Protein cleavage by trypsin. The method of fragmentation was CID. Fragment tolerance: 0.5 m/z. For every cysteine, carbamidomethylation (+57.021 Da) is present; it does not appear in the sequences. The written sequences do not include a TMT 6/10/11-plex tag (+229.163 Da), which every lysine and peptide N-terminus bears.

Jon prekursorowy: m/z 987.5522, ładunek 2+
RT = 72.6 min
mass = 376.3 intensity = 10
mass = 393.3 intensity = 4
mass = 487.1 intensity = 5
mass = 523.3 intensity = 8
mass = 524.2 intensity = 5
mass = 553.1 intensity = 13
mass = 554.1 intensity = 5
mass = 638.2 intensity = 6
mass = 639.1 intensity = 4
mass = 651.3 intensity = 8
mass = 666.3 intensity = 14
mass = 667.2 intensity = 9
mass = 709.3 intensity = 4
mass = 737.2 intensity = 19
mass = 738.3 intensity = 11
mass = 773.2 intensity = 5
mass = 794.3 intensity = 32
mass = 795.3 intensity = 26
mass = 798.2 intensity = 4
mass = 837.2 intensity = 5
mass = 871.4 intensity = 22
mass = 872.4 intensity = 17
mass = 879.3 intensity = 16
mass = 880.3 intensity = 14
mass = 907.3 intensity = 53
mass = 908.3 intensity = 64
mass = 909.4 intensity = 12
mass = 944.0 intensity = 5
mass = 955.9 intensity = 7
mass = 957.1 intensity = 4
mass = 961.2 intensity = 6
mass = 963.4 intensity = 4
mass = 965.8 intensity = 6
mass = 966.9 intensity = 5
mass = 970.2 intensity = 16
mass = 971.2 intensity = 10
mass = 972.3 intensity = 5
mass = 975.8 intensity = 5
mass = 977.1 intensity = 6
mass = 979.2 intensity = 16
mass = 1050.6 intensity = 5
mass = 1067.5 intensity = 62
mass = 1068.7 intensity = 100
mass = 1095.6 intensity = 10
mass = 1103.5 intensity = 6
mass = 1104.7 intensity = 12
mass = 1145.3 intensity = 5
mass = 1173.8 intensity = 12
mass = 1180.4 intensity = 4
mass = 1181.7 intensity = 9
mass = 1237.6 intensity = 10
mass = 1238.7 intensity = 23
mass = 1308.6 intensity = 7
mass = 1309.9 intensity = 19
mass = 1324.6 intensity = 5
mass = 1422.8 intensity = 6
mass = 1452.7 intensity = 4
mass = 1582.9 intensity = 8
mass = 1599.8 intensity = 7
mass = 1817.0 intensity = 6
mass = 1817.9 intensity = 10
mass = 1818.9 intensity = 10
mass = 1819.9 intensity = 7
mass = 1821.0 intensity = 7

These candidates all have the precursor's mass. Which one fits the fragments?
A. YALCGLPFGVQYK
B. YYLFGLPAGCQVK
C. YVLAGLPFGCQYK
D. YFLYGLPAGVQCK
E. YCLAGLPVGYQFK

The answer is E. Match counts for b and y ions: 10 for A, 2 for B, 4 for C, 2 for D and 16 for E.

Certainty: almost certain
Matched peaks: y1 (376.3), y2 (523.3), b2 (553.1), b2 M+1 (554.1), a3 (638.2), y3 (651.3), b3 (666.3), a4 (709.3), b4 (737.2), b4 M+1 (738.3), b5 (794.3), y5 (871.4), a6 (879.3), b6 (907.3), p-NH3^2+ (979.2), y7 (1067.5), b8 (1103.5), y8 (1180.4), y9 (1237.6), y10 (1308.6)